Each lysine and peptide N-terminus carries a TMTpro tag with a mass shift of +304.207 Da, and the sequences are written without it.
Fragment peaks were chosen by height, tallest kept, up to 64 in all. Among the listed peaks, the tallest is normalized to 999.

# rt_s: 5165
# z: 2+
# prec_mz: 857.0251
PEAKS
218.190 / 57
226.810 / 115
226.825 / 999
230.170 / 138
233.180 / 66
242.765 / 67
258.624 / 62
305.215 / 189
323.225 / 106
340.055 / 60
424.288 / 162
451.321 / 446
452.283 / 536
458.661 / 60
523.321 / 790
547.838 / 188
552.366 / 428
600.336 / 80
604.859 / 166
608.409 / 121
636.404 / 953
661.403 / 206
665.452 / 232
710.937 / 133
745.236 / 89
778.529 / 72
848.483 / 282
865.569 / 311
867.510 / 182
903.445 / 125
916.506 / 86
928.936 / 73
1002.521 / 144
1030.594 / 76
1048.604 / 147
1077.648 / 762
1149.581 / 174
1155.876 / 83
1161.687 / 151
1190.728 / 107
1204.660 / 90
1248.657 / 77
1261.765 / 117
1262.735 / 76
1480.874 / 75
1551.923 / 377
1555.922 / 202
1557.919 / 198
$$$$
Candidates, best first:
1. FALPDSILTK (secure, 99%)
Precursor mass error: -0.8 ppm
Matched intensity: 57%
Backbone bonds with an ion: 8 of 9
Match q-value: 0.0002
Order not fixed by the main ion series: P4-D5
Explained peaks:
mz,ion
305.215,whole tag
424.288,a1+
451.321,y1+
452.283,b1+
523.321,b2+
552.366,y2+
608.409,a3+
636.404,b3+
665.452,y3+
778.529,y4+
848.483,b5+
865.569,y5+
1030.594,b7-H2O+
1048.604,b7+
1077.648,y7+
1161.687,b8+
1190.728,y8+
1261.765,y9+
1262.735,b9+

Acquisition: For digestion, trypsin was used. The experiment used Orbitrap Fusion Lumos as its mass spectrometer.